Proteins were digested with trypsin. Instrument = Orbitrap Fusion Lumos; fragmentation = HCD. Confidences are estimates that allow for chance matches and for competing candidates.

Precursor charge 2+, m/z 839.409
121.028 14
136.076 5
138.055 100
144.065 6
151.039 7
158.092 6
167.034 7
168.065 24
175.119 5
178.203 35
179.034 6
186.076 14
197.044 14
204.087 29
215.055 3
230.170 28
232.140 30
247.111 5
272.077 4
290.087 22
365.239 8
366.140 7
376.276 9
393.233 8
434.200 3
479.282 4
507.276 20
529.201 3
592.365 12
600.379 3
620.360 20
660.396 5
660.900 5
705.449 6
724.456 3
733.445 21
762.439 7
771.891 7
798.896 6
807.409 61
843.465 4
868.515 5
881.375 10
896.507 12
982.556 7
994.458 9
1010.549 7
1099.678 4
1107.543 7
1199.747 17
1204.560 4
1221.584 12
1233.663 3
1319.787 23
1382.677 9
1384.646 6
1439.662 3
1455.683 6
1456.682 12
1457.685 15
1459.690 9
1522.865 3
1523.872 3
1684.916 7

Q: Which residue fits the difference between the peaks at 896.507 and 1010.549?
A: For a gap of 114.042, the match is asparagine (N), with residue mass 114.043.

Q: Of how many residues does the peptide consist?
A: Number of residues: 12.

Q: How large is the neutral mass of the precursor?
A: 1676.803 Da, obtained as 2 × (m/z − 1.00728).

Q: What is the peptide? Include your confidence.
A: (tmt)-YNIIYNM(ox)SSDGR, probability 0.99

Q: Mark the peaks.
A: 175.119 y1 | 232.140 y2 | 434.200 y4 | 393.233 b1 | 507.276 b2 | 620.360 b3 | 733.445 b4 | 896.507 b5 | 1010.549 b6 | 158.092 y1-NH3 | 881.375 y8-CH4SO | 994.458 y9-CH4SO | 1107.543 y10-CH4SO | 1221.584 y11-CH4SO | 1382.677 b10-CH4SO | 365.239 a1 | 479.282 a2 | 592.365 a3 | 705.449 a4 | 868.515 a5 | 982.556 a6 | 807.409 prec-CH4SO^2+ | 136.076 imm Y | 230.170 cleaved tag

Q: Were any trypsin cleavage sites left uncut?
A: None present.

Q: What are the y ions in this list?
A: y1, y2 and y4.

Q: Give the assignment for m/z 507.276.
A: The ion at m/z 507.276 is b2, corresponding to the first 2 residues (YN), charge 1+.

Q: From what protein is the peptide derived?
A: Cytochrome P450 4A14 (Cyp4a14, O35728), residues 236 to 247.